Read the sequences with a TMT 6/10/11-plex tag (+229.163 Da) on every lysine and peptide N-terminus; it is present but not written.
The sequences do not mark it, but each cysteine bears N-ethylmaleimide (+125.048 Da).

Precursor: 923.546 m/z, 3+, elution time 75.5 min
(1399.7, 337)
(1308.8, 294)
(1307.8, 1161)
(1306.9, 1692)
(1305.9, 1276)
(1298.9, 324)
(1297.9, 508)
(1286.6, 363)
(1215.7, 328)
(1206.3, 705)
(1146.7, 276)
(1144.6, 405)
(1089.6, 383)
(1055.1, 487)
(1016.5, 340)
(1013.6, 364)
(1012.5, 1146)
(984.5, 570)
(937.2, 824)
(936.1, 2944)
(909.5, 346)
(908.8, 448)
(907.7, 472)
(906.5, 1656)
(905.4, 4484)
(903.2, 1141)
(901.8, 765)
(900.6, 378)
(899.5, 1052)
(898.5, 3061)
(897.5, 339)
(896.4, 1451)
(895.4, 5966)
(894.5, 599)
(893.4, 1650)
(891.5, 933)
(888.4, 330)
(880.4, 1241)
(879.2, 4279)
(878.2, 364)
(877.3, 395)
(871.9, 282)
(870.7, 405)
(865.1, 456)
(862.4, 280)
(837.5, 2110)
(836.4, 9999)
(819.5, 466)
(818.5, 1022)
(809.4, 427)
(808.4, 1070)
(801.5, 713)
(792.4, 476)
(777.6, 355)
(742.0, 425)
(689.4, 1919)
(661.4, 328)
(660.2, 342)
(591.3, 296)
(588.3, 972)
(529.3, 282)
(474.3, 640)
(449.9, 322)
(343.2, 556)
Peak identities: 449.9 y6++ | 529.3 b3 | 591.3 y3 | 660.2 b4 | 777.6 y10++ | 801.5 y5 | 877.3 y12++ | 879.2 b13++ | 898.5 y6 | 899.5 y6 M+1 | 903.2 b7 | 936.1 b14++ | 984.5 b15++ | 1012.5 y7 | 1013.6 y7 M+1 | 1016.5 b8 | 1055.1 y16++ | 1089.6 b17++ | 1144.6 b9 | 1146.7 b18++ | 1206.3 y19++ | 1215.7 b10 | 1286.6 b11 | 1399.7 b12
Peptide call: QGNMTAALQAALKNPPINTK (firm, 99%)
PTMs: only the fixed ones
Elemental formula: C113[13C]12H213N30[15N]3O34S
Backbone bonds with an ion: 14 of 19
Source protein: Actin-related protein 2/3 complex subunit 5 (Arpc5, Q9CPW4)
Location: 48-67
Species: Mus musculus
Order not fixed by the main ion series: G2-N3, T5-A7, P16-I17, T19-K20

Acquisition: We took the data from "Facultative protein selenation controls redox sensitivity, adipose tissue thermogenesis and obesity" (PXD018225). In terms of species, the sample is from Mus musculus. The protease here was trypsin. Instrument: LTQ Orbitrap Velos, CID. The fragment scans are low resolution (about ±0.5 m/z).